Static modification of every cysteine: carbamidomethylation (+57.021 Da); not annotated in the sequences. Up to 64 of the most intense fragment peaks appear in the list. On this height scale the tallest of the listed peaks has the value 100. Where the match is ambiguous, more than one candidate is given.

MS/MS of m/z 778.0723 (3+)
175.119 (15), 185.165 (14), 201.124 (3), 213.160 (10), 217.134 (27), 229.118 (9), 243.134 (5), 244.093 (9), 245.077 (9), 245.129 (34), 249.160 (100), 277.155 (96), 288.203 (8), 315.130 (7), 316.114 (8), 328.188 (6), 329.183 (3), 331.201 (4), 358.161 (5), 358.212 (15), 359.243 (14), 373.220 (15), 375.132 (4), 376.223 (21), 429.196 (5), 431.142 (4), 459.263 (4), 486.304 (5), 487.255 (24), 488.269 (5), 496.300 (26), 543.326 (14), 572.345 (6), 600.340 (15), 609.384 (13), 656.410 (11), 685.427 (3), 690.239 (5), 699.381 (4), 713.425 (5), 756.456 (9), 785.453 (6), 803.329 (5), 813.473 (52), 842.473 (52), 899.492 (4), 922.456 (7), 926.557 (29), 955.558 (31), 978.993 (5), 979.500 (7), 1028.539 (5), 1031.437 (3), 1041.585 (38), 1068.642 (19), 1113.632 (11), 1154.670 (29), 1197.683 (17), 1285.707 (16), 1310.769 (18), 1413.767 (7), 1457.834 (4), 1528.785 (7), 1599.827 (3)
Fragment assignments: 175.119 is y_1, 185.165 is internal LV-CO, 201.124 is internal LD-CO, 213.160 is internal LV, 229.118 is internal LD, 244.093 is internal DQ, 245.077 is internal DE, 249.160 is a_2, 277.155 is b_2, 288.203 is y_2, 315.130 is internal ADQ, 316.114 is internal DEA, 328.188 is internal VLD, 358.161 is internal LDE, 358.212 is b_3-H2O, 359.243 is y_3, 375.132 is internal DQM, 376.223 is b_3, 429.196 is internal LDEA, 431.142 is internal DEAD, 496.300 is y_4, 609.384 is y_5, 756.456 is y_6, 813.473 is y_7, 922.456 is y_16 2+, 926.557 is y_8, 978.993 is y_17 2+, 979.500 is y_17 2+ isotope, 1028.539 is y_18 2+, 1041.585 is y_9, 1154.670 is y_10, 1285.707 is y_11, 1413.767 is y_12, 1528.785 is y_13, 1599.827 is y_14
Assignment: YLVLDEADQMLDIGFIHALR (0.99)
PTMs: none
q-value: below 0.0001
Source protein: DEAD/DEAH box helicase domain protein (Pden_1743, A1B2U6)
Taxon: Paracoccus denitrificans
Residues the ladder does not order: Y1-L2, D5-E6

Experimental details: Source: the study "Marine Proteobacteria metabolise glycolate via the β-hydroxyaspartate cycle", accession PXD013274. organism=Paracoccus denitrificans PD1222. The sample: strain: PD1222; material: cells; time: mid-exponential phase; extract: SDS lysate, tryptic peptides (SP3). Cleavage enzyme: trypsin. The peptides were measured on Q Exactive.